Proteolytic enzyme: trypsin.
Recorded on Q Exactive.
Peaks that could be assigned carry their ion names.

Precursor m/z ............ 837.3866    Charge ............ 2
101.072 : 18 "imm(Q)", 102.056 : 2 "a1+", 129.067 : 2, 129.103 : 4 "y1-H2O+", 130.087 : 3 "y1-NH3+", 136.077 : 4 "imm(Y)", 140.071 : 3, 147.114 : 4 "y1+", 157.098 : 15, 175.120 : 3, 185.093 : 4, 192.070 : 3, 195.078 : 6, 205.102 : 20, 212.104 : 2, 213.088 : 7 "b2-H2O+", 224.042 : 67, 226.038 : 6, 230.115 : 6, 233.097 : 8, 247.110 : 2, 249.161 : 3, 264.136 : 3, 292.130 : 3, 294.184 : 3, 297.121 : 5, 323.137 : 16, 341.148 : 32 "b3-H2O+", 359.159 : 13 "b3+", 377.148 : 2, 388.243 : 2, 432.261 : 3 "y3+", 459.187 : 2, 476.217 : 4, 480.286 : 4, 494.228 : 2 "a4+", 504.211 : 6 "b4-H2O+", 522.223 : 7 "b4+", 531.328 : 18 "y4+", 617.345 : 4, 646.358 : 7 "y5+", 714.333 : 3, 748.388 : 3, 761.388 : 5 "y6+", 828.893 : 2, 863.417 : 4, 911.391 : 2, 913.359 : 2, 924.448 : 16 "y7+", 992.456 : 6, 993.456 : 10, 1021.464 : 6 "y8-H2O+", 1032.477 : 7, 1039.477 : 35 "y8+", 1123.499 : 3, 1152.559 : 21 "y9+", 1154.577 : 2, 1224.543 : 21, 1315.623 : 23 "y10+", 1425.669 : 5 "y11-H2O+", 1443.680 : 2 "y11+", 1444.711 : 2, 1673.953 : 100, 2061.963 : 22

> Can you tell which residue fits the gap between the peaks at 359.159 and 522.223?
Observed difference: 163.064. Matching residue: tyrosine (Y). Residue mass: 163.063.

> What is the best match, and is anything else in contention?
ETQYIDYDDVREK (very strong, 99%)